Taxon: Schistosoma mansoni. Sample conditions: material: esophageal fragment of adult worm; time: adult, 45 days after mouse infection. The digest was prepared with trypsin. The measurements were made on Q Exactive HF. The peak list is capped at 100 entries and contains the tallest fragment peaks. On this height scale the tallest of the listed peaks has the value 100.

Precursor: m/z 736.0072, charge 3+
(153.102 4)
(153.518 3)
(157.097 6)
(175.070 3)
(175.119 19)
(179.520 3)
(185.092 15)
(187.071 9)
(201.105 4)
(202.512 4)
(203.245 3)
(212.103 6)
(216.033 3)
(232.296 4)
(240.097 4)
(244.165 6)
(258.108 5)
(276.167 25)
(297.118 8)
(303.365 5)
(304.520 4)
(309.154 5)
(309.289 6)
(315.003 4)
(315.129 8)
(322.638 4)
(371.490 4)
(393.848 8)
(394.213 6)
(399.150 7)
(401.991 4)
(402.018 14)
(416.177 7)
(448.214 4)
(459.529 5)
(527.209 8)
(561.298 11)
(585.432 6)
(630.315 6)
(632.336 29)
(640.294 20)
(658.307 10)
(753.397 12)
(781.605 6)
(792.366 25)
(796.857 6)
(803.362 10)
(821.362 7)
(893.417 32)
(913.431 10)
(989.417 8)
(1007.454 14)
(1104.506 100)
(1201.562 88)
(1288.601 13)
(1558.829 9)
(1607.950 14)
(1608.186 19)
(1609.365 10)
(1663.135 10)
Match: ETGEQIYPSPPNTC(cam)AGVETR - very high
PTMs: carbamidomethylation on C14
Formula: C92H144N26O35S
Calculated mass: 2205.0008 Da
Error: -0.5 ppm
Explained intensity: 69%
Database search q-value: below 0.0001
Observed mass: 2205.000 Da
Order not shown by the fragments: E1-I6, G16-E18
Fragment matches:
- y1, 175.119
- y2, 276.167
- y5, 561.298
- y6, 632.336
- y7, 792.366
- y8, 893.417
- y9, 1007.454
- y10, 1104.506
- y11, 1201.562
- y12, 1288.601
- b6, 658.307
- b7, 821.362
- b4-H2O, 399.150
- b5-H2O, 527.209
- b6-H2O, 640.294
- b7-H2O, 803.362
- int GV, 157.097
- int PS, 185.092
- int GE, 187.071
- int PN, 212.103
- int EQ-H2O, 240.097
- int EQ, 258.108
- int GEQ-H2O, 297.118
- int PPN, 309.154
- int GEQ, 315.129
- int TGEQ, 416.177